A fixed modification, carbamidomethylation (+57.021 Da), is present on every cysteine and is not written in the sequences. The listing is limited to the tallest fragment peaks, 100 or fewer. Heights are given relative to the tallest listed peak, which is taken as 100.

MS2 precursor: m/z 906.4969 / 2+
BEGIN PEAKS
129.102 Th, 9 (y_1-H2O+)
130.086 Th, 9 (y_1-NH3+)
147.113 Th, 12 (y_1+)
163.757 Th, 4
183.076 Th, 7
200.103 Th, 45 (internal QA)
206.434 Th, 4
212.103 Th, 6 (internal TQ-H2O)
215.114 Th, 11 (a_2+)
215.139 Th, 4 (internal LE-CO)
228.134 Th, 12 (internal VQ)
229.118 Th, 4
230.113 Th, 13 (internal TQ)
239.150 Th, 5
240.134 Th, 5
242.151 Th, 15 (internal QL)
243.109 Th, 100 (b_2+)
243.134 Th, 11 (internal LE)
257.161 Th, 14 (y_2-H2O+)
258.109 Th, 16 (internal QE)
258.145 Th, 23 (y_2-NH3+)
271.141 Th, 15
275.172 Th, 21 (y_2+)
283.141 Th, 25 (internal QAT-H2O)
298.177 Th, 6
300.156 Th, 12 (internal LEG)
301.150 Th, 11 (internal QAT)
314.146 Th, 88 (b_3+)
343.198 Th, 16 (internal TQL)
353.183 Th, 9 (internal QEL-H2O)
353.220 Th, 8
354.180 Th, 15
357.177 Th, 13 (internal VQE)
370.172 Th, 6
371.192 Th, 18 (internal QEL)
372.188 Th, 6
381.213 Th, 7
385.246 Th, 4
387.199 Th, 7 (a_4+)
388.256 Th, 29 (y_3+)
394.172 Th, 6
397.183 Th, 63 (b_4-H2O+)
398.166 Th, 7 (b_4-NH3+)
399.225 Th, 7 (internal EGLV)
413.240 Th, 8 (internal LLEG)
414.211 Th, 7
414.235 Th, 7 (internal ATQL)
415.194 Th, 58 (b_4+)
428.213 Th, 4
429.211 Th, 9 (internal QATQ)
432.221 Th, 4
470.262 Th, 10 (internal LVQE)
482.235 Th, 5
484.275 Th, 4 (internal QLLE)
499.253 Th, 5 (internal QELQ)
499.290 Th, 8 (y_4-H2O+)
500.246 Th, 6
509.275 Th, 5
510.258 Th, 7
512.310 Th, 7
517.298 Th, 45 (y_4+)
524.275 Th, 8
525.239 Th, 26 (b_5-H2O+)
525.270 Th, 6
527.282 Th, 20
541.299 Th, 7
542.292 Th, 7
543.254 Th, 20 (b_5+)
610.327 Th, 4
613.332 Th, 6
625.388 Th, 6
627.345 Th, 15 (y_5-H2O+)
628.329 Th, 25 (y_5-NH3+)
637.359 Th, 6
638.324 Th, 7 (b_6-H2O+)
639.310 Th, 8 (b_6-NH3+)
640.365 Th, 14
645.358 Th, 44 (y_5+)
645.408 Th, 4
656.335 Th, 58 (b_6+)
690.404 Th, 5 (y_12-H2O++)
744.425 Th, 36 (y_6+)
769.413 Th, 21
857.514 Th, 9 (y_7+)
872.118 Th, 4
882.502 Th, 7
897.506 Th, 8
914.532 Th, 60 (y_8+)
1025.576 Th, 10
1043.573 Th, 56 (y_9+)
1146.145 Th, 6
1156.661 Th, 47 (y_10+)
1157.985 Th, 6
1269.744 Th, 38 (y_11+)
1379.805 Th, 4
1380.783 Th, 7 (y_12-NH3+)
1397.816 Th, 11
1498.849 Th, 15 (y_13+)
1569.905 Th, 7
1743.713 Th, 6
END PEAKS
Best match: (carb)-AQATQLLEGLVQELQK
Match confidence: confident
PTMs: carbamylation on the N-terminus; Elemental formula: C78H134N22O27; Calculated mass: 1810.9789 Da; Mass error: +0.2 ppm; Bonds covered: 14 of 15; Protein match: Signal transducer and activator of transcription 5A (STAT5A, P42229); Protein positions: 55-70; Stretches of unproven order: A1-Q2

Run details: Organism: Homo sapiens. Recorded for this sample: clinical group: histologically normal; time: adult; material: monocytes; extract: basic reversed-phase peptide fractionation; method: basic reversed-phase fractionation, LTQ Orbitrap Elite; fraction: 02. Proteins were cut into peptides with trypsin. Fragmentation used: HCD.